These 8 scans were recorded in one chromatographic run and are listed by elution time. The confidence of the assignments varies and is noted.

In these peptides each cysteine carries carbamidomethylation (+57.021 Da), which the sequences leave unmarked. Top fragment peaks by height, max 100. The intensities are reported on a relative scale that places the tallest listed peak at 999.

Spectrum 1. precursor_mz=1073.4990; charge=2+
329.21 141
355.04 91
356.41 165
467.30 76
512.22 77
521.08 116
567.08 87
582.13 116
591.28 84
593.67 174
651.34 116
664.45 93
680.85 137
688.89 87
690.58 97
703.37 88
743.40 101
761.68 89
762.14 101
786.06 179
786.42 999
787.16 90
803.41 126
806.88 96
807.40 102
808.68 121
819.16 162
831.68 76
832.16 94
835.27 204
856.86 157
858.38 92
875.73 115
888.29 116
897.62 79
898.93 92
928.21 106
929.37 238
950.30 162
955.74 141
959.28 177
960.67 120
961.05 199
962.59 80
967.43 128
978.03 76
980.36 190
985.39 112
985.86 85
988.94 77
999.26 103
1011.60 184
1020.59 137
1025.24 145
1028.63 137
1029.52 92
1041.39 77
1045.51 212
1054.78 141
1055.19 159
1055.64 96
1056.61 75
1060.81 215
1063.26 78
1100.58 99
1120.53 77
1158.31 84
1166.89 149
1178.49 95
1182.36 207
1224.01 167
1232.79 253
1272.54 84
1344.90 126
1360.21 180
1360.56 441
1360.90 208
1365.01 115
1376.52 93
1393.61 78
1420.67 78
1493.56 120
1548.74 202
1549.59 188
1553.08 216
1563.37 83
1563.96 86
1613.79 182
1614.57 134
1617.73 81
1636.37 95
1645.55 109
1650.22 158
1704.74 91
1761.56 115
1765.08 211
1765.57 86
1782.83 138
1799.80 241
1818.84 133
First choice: ALAAANASSAMSDAQPCSLPGR - near certain
Assignments: 329.21 -> y3, 786.42 -> y7, 897.62 -> y8-17, 959.28 -> b11, 967.43 -> y9-18, 985.39 -> y9, 1100.58 -> y10, 1360.56 -> b15, 1617.73 -> b17, 1704.74 -> b18, 1799.80 -> b19-18

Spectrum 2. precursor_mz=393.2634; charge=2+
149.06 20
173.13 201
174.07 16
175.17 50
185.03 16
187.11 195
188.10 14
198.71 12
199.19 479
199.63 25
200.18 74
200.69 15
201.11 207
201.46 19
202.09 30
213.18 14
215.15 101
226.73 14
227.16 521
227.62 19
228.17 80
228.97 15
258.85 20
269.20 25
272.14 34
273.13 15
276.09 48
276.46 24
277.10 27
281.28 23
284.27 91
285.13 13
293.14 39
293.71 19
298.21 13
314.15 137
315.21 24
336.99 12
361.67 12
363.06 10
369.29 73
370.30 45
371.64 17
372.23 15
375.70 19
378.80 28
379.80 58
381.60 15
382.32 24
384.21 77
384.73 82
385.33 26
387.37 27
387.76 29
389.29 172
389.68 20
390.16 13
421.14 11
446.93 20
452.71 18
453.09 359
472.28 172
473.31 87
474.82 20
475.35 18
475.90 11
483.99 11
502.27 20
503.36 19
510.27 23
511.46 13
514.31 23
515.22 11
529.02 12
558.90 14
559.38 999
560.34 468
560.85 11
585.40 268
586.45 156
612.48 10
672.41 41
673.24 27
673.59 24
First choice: LLGLITR - toss-up / LLGIITR - toss-up
The I/L forms fit the peaks equally well.
Assignments under the best match: 175.17 -> y1, 199.19 -> a2, 227.16 -> b2, 284.27 -> b3, 369.29 -> a4, 389.29 -> y3, 502.27 -> y4, 559.38 -> y5, 560.34 -> y5 isotope, 672.41 -> y6

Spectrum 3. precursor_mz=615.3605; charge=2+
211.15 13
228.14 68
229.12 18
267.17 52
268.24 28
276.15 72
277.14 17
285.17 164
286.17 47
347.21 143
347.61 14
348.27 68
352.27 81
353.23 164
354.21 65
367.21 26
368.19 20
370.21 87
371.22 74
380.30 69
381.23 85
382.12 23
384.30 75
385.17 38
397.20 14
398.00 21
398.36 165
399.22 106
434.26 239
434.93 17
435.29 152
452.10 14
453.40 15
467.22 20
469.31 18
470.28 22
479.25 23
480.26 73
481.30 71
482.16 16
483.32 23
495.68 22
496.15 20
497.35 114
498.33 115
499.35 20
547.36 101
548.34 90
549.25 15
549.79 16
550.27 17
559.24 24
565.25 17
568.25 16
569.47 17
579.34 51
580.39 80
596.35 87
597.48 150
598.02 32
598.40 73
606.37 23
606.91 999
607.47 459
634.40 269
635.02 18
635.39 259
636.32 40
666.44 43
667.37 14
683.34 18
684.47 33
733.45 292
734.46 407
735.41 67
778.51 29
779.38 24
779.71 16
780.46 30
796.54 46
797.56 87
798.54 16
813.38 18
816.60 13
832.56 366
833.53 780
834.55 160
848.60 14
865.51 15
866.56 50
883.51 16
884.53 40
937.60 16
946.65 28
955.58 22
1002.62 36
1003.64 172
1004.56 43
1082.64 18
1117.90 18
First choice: INGIVVSLSATR - near certain
Assignments: 228.14 -> b2, 267.17 -> b3-18, 276.15 -> y2, 285.17 -> b3, 347.21 -> y3, 367.21 -> y7^2+, 370.21 -> a4, 380.30 -> b4-18, 381.23 -> b4-17, 382.12 -> b4-17 isotope, 398.36 -> b4, 434.26 -> y4, 479.25 -> b5-18, 480.26 -> b5-17, 497.35 -> b5, 547.36 -> y5, 579.34 -> b6-17, 596.35 -> b6, 606.37 -> prec-18^2+, 634.40 -> y6, 666.44 -> b7-17, 667.37 -> b7-17 isotope, 733.45 -> y7, 778.51 -> b8-18, 796.54 -> b8, 832.56 -> y8, 866.56 -> b9-17, 1002.62 -> y10

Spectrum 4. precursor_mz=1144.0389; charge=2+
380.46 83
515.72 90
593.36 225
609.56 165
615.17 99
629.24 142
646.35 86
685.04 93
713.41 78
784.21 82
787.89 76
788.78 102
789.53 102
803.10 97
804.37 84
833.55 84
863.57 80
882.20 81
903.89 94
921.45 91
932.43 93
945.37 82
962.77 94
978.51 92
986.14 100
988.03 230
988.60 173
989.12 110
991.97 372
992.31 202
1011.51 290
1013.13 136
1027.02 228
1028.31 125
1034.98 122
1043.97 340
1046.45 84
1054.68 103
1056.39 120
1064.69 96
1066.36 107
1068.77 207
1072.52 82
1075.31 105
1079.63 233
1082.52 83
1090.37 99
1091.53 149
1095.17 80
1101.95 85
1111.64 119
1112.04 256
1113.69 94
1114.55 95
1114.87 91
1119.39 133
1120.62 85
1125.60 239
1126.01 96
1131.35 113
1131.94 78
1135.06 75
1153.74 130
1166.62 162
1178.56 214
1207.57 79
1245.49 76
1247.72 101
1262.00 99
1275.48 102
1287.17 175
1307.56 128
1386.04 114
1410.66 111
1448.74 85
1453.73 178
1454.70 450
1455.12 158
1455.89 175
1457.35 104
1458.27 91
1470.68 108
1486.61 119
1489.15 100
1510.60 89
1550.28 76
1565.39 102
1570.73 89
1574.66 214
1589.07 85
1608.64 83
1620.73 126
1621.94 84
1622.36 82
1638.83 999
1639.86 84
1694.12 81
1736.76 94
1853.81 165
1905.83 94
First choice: FLTTGEPM(ox)SEGGLM(ox)GTLVDTAK - very likely
Assignments: 646.35 -> y6, 804.37 -> y8, 1064.69 -> y10, 1091.53 -> b10-18, 1135.06 -> prec-18^2+, 1166.62 -> b11, 1178.56 -> y12, 1307.56 -> y13, 1620.73 -> y16-18, 1638.83 -> y16, 1639.86 -> y16 isotope, 1736.76 -> b17-18, 1853.81 -> b18

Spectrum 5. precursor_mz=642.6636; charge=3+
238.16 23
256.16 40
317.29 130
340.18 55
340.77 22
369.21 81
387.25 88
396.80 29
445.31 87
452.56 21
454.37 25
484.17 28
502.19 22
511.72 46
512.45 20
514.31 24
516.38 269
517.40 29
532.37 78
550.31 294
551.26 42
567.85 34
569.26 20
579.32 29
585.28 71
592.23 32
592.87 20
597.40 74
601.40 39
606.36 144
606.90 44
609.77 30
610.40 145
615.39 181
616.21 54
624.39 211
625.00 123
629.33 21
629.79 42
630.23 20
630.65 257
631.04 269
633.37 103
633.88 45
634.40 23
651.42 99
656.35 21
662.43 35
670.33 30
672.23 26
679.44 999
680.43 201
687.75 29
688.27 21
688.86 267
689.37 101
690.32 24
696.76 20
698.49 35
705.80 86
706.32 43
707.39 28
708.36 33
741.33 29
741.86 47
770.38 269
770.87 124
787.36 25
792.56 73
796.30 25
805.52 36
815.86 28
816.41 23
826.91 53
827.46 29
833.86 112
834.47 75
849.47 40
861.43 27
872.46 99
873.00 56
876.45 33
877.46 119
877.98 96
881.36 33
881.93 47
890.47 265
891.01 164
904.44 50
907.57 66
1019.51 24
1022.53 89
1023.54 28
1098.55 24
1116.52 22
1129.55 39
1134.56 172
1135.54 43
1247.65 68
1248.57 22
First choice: ATTLYTGPVDDIYAQGIK - near certain
Assignments: 256.16 -> b3-18, 317.29 -> y3, 369.21 -> b4-18, 387.25 -> b4, 445.31 -> y4, 516.38 -> y5, 517.40 -> y5 isotope, 532.37 -> b5-18, 550.31 -> b5, 551.26 -> b5 isotope, 567.85 -> b11^2+, 615.39 -> b12-18^2+, 624.39 -> b12^2+, 633.37 -> b6-18, 651.42 -> b6, 662.43 -> y6-17, 679.44 -> y6, 680.43 -> y6 isotope, 688.86 -> y13^2+, 705.80 -> b13^2+, 708.36 -> b7, 770.38 -> y14^2+, 792.56 -> y7, 833.86 -> b16^2+, 877.46 -> y16^2+, 890.47 -> b17^2+ or y8-17, 904.44 -> b9, 907.57 -> y8, 1019.51 -> b10, 1022.53 -> y9, 1023.54 -> y9 isotope, 1134.56 -> b11, 1135.54 -> b11 isotope, 1247.65 -> b12, 1248.57 -> b12 isotope

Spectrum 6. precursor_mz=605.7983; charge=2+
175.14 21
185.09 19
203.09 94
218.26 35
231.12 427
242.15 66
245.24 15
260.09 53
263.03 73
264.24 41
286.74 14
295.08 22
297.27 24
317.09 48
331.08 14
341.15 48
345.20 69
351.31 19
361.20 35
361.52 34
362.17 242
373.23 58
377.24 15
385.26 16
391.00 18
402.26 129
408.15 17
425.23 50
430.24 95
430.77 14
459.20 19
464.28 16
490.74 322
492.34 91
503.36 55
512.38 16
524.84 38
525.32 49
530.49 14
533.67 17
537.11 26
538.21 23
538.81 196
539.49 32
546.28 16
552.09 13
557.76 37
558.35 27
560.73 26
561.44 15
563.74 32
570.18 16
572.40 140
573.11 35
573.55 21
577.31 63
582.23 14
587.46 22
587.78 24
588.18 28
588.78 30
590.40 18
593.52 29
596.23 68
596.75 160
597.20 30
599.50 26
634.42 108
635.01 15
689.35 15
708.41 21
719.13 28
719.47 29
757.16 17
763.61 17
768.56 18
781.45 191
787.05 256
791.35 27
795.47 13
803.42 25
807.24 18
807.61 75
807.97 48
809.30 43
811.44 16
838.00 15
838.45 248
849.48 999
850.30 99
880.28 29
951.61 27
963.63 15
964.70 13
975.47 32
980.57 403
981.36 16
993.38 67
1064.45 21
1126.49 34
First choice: TEMPFIMSVR - near certain
Assignments: 175.14 -> y1, 203.09 -> a2, 231.12 -> b2, 361.20 -> y3, 362.17 -> b3, 425.23 -> y7^2+, 490.74 -> y8^2+, 492.34 -> y4, 588.18 -> b5-18, 596.75 -> prec-18^2+, 719.47 -> b6, 849.48 -> y7, 850.30 -> y7 isotope, 980.57 -> y8

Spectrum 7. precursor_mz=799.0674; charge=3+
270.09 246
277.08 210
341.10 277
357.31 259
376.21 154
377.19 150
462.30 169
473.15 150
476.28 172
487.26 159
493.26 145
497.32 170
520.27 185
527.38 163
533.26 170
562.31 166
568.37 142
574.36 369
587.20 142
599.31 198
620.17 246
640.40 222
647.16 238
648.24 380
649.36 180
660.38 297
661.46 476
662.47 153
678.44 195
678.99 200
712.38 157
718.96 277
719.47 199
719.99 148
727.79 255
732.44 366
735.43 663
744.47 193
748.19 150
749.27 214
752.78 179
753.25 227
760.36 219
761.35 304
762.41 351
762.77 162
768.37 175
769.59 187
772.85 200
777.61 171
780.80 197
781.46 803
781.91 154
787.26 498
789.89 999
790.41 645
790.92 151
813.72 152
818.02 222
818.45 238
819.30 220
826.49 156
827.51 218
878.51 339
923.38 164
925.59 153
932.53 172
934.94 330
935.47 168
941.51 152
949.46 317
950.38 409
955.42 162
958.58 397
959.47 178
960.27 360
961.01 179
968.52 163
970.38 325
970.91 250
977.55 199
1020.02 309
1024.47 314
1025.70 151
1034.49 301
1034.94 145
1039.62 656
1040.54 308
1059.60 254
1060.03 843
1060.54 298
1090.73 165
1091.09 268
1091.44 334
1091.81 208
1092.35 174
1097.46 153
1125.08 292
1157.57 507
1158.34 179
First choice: TLLQALEYGRDDEETSSLVQK - near certain
Assignments: 487.26 -> y4, 527.38 -> b5, 568.37 -> y10^2+, 574.36 -> y5, 640.40 -> b6, 661.46 -> y6, 662.47 -> y6 isotope, 732.44 -> y13^2+, 752.78 -> b13^2+, 762.41 -> y7, 878.51 -> y15^2+, 932.53 -> b8, 934.94 -> y16^2+, 970.38 -> y17^2+, 1034.49 -> y18^2+, 1091.44 -> y19^2+, 1125.08 -> b20^2+

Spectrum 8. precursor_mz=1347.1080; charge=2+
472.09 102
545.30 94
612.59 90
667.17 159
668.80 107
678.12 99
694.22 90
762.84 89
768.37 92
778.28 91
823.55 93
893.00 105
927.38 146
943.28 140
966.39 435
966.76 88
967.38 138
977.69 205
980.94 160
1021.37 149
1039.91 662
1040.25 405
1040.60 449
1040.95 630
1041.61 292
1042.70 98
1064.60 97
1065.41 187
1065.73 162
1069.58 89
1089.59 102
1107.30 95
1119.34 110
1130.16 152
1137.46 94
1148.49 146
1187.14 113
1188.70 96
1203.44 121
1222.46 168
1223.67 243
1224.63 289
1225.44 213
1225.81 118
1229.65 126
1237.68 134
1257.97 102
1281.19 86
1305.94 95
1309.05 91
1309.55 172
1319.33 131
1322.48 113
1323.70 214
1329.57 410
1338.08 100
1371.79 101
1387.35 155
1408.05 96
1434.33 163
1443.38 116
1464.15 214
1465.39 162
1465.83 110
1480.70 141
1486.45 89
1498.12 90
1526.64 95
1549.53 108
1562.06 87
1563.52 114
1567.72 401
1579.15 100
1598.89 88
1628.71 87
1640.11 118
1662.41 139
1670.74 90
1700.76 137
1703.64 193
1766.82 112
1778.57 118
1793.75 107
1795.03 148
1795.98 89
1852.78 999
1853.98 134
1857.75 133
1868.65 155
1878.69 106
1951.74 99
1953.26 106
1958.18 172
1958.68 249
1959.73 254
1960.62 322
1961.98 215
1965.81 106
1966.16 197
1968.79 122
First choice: FSSYGDALGNNSSAEQVEGIDYLEK - very likely
Assignments: 667.17 -> y5, 966.39 -> y8, 1065.41 -> y9, 1322.48 -> y11, 1338.08 -> prec-18^2+, 1480.70 -> y13, 1567.72 -> y14, 1628.71 -> b16, 1852.78 -> y17, 1965.81 -> y18

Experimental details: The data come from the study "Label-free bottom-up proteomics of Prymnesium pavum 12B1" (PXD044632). Sample species: Prymnesium parvum. Conditions of this sample: strain: 12B1; material: lyophilized cell pellet; extract: tryptic peptides (urea/SDS lysate). Digested with trypsin. The fragmentation method was CID, and the measurements were made on Orbitrap Fusion. Low-resolution MS/MS; allow 0.5 m/z on fragment masses.